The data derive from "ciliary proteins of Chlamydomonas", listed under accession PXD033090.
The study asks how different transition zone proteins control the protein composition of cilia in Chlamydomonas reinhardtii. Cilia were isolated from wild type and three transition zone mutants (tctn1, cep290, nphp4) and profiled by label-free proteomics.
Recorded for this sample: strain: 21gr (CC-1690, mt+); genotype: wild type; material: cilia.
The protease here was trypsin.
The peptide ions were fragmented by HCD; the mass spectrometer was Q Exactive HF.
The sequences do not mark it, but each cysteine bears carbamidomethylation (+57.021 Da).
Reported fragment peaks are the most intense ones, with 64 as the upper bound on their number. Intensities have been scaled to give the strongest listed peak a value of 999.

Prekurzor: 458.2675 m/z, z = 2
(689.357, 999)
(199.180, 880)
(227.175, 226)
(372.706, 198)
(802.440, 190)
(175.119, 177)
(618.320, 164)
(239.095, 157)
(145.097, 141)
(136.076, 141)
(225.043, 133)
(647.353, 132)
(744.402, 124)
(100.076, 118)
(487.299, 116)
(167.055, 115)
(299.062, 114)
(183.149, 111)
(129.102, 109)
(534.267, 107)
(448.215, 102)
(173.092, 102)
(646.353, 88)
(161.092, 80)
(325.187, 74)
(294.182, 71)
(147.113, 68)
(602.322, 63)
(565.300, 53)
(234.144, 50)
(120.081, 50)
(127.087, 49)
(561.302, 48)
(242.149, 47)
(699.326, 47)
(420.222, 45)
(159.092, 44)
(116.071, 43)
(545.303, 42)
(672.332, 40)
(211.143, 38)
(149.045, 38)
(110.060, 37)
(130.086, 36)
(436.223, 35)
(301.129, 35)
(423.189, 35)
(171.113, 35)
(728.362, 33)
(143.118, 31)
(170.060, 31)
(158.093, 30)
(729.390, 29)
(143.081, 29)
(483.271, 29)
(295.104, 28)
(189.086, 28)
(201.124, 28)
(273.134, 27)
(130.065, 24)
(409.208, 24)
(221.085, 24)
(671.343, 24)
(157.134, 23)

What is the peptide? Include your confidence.
LIAGLGSER, 0.99

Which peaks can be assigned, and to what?
internal-GL-CO	143.118
y1-NH3	158.093
internal-GL	171.113
y1	175.119
a2	199.180
b2	227.175
internal-IAG	242.149
y4	448.215
y5	561.302
y6	618.320
y7-H2O	671.343
y7-NH3	672.332
y7	689.357
y8	802.440

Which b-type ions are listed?
b2.

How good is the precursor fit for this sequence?
Theory gives m/z 458.2665; the error is then +2.1 ppm.

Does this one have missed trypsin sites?
No.